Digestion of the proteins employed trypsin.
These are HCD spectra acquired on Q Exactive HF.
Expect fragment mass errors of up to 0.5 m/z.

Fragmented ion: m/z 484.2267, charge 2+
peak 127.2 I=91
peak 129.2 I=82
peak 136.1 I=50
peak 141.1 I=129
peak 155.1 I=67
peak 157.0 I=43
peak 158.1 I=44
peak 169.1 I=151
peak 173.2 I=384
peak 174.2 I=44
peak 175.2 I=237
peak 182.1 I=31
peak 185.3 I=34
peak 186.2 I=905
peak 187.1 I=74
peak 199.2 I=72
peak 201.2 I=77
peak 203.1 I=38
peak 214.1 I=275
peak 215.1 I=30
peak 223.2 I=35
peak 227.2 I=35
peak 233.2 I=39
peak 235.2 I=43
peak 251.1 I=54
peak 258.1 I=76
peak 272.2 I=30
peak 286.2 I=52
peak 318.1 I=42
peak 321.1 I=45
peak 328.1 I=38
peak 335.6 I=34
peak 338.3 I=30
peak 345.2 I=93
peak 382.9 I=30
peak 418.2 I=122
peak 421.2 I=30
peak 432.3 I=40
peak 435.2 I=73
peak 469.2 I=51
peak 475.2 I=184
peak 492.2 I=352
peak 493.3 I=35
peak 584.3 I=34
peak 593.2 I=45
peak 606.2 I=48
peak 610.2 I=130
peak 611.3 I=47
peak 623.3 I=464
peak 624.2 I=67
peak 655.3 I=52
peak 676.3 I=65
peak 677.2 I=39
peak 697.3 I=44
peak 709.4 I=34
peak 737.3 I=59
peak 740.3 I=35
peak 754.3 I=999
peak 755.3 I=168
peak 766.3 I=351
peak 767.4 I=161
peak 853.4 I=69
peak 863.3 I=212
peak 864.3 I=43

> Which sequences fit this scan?
NVMMGPYR, probability 99%

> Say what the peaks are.
175.2 is y1; 338.3 is y2; 435.2 is y3; 492.2 is y4; 623.3 is y5; 754.3 is y6; 853.4 is y7; 214.1 is b2; 345.2 is b3; 158.1 is y1-NH3; 321.1 is y2-NH3; 418.2 is y3-NH3; 606.2 is y5-NH3; 737.3 is y6-NH3; 328.1 is b3-NH3; 186.2 is a2; 136.1 is Imm-Y; 493.3 is y4 M+1; 624.2 is y5 M+1; 755.3 is y6 M+1